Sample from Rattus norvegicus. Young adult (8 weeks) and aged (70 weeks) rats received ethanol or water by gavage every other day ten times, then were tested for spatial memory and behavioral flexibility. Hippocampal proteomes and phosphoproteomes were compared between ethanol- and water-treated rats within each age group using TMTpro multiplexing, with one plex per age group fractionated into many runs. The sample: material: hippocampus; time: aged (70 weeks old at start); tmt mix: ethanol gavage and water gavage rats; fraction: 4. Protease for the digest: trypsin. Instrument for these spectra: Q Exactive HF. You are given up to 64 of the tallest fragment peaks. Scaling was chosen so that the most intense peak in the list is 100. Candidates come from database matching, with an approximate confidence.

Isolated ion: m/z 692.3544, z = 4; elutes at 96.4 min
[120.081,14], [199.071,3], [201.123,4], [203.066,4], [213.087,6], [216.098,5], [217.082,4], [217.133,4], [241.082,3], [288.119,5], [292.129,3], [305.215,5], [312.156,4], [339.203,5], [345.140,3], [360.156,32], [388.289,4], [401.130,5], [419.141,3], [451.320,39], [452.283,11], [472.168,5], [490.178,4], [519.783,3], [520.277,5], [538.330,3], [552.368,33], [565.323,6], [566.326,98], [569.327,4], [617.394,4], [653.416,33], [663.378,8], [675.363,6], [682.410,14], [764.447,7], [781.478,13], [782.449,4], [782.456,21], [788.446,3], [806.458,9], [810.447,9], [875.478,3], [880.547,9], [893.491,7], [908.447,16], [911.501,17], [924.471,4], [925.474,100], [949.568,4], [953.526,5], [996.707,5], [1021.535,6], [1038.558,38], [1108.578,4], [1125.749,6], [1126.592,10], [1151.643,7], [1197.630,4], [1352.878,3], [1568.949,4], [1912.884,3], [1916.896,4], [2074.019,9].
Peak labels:
y1 +K(+304.21) 451.320
y2 +T 552.368
y3 +T 653.416
y4 +E 782.456
y5 +E 911.501
y7 +SQ 1126.592
y8 +A 1197.630
b1 +(+304.21)-F 452.283
b2 +N 566.326
b3 +P 663.378
b4 +F 810.447
b5 +D 925.474
b6 +L 1038.558
b7 +I 1151.643
y4-H2O 764.447
y5-H2O 893.491
y7-H2O 1108.578
b5-NH3 908.447
b6-NH3 1021.535
a2 538.330
a4 782.449
int(SE-H2O) 199.071
int(IS) 201.123
int(SD) 203.066
int(SQ) 216.098
int(SE) 217.082
int(SEA) 288.119
int(SQE) 345.140
int(PFD) 360.156
int(SDSE) 419.141
imm(F) 120.081
whole tag 305.215
Assignment: (+304.21)-FNPFDLISDSEASQEETTK(+304.21)
Reliability: confident, 99%
Alternative assignments: none in contention
PTMs: a TMTpro tag on the N-terminus and a TMTpro tag on K19
Chemical formula: C109[13C]14H190N24[15N]4O43
Mass error: -0.3 ppm
Intensity explained: 76%
Source protein: Protein piccolo (Pclo, Q9JKS6)
Residues: 169-187
Observed mass: 2765.388 Da
Stretches of unproven order: S8-E11, S13-Q14